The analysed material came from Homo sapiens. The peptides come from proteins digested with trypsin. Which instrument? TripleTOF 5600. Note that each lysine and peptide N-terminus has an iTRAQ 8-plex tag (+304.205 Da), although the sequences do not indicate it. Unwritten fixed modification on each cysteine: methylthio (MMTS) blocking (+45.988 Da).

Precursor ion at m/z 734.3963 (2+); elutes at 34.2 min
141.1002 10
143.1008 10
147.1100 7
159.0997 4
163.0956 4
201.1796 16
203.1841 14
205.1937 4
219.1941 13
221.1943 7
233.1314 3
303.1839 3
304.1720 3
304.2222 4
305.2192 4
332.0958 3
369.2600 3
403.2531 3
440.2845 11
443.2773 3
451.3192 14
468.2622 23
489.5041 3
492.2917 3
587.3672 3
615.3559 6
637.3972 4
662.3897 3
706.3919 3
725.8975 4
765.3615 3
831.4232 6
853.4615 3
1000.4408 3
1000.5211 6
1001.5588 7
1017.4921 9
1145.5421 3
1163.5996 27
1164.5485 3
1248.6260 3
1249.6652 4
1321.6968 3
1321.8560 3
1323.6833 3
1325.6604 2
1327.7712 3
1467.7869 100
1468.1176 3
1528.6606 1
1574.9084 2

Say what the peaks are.
y_1 +K (451.32) | y_3 +AD (637.40) | y_5 +SE (853.46) | y_6 +F (1000.52) | b_2 +YF (615.36) | b_4 +SE (831.42) | b_6 +AD (1017.49) | a_1 (440.28) | p-NH3^2 (725.90)

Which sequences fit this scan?
YFSEADK
Estimated probability: 95%

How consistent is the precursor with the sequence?
The expected m/z is 734.4006, making the error -5.9 ppm.